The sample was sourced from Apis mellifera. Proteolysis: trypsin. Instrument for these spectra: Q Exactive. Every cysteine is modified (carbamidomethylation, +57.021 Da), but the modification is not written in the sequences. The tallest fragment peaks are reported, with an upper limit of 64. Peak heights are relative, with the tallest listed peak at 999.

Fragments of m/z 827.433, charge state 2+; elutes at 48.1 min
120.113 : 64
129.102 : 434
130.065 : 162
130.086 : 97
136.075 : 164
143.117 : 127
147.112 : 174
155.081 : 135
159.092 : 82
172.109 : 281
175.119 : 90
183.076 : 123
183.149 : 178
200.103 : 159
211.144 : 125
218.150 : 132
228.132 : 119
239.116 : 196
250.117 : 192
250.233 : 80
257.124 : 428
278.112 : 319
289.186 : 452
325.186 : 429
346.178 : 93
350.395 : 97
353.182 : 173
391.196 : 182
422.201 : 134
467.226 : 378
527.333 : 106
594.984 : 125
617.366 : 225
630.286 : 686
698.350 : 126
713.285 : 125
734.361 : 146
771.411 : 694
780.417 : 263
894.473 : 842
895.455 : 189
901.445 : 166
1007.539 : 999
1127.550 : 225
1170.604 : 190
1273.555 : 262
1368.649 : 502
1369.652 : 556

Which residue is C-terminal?
K, that is, lysine.

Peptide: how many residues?
The peptide has 15 residues.

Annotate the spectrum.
[(147.11, "y1 +K"), (218.15, "y2 +A"), (289.19, "y3 +A"), (617.37, "y6 +SQI"), (780.42, "y7 +Y"), (894.47, "y8 +N"), (1007.54, "y9 +I"), (1170.60, "y10 +Y"), (200.10, "b2 +QA"), (257.12, "b3 +G"), (129.10, "y1-H2O"), (130.09, "y1-NH3"), (183.08, "b2-NH3"), (239.12, "b3-H2O"), (353.18, "b4-NH3"), (467.23, "b5-NH3"), (630.29, "b6-NH3"), (172.11, "a2"), (228.13, "int(LN)"), (250.12, "int(NY-CO)"), (278.11, "int(NY)"), (391.20, "int(LNY)"), (136.08, "imm. Y")]

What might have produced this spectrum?
#1 QAGLNYINYSQIAAK (prob. 99%)

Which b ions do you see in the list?
b2 and b3.